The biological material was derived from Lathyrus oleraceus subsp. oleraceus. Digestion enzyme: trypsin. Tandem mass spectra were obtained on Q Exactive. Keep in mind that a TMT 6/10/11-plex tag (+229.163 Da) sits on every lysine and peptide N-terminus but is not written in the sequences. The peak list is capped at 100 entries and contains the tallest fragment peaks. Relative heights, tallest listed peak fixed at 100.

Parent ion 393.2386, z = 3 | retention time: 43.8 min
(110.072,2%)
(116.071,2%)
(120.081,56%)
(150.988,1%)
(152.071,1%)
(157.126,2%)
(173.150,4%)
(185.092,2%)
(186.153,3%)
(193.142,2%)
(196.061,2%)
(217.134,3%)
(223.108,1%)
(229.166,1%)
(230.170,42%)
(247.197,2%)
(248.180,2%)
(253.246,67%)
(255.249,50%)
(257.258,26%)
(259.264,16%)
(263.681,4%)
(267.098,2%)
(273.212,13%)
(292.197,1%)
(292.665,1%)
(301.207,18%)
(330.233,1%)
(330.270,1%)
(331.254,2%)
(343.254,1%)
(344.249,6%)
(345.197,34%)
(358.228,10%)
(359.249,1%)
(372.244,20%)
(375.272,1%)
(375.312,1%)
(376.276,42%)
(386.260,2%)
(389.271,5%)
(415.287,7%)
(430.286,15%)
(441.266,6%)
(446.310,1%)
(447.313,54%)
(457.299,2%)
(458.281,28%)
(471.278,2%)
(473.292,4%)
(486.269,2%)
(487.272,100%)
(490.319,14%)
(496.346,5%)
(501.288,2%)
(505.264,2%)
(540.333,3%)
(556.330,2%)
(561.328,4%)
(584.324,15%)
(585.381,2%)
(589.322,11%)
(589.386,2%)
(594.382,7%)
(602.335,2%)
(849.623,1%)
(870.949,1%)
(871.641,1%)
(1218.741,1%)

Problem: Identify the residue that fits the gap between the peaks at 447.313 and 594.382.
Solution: Gap: 147.069 | Match: phenylalanine (F) | Residue mass: 147.068

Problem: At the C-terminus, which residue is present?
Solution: Residue: lysine (K).

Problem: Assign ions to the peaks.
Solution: 120.08 Imm-F, 230.17 intact tag, 273.21 a1, 301.21 b1, 344.25 a2, 359.25 y1-NH3, 372.24 b2, 376.28 y1, 430.29 y2-NH3, 447.31 y2, 487.27 b3, 556.33 a4, 584.32 b4, 594.38 y3

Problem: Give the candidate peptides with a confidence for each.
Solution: AADPFAK, probability 99%

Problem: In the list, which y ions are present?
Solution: y1, y2 and y3.

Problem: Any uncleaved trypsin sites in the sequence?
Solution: No site was missed.

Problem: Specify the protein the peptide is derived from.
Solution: Small ribosomal subunit protein eS1 (KIW84_046421, A0A9D5AY71, Pisum sativum), residues 57 to 63; the same sequence is also encoded elsewhere (other genes: 1).

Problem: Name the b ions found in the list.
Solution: b1, b2, b3 and b4.